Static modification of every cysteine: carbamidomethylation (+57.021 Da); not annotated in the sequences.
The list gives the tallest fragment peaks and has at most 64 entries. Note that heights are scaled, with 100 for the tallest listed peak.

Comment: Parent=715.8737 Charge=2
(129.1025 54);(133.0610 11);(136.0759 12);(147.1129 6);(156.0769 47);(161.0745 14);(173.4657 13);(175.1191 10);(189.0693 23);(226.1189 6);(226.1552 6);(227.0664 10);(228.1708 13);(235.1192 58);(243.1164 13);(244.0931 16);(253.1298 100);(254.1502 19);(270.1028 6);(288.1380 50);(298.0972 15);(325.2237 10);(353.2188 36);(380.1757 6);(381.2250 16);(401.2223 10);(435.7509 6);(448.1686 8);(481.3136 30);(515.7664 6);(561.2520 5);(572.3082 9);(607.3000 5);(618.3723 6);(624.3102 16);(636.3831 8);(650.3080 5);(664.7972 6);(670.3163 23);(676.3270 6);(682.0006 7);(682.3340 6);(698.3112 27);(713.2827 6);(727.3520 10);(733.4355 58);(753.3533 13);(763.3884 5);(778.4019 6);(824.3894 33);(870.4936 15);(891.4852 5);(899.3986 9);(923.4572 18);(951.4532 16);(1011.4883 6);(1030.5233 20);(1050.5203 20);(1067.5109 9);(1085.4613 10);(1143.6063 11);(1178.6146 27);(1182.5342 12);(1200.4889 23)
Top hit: GMVICHPGVVKPH
Estimated confidence: near certain
Chemical formula: C63H103N19O15S2 | Calculated monoisotopic mass: 1429.7322 Da | Share of listed intensity explained: 66% | Backbone bonds with an ion: 10 of 12 | Measured neutral mass: 1429.733 Da | Order not shown by the fragments: G1-M2, G8-V9
Peaks accounted for: y1 at 156.0769 | y2 at 253.1298 | y3 at 381.2250 | y6 at 636.3831 | y7 at 733.4355 | y8 at 870.4936 | y8++ at 435.7509 | y9 at 1030.5233 | y9++ at 515.7664 | y10 at 1143.6063 | y10++ at 572.3082 | b2 at 189.0693 | b3 at 288.1380 | b4 at 401.2223 | b5 at 561.2520 | b6 at 698.3112 | b9 at 951.4532 | b10 at 1050.5203 | b11 at 1178.6146 | y2-H2O at 235.1192 | a2 at 161.0745 | a6 at 670.3163 | a9 at 923.4572 | int. KP at 226.1552 | int. VK at 228.1708 | int. PGV at 254.1502 | int. CH-CO at 270.1028 | int. CH at 298.0972 | int. VKP at 325.2237 | int. PGVV at 353.2188 | int. PGVVK at 481.3136

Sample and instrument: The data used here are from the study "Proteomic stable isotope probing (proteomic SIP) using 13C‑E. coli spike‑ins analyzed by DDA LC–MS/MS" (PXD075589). Experimental condition: organism: mouse gut microbiome with Escherichia coli spike-in; material: feces peptides spiked with E. coli peptides; treatment: 13C-labeled E. coli peptide spike-in; dose: 2 atom% 13C. Proteins were proteolysed with trypsin. Spectra were recorded on Orbitrap Fusion using HCD fragmentation.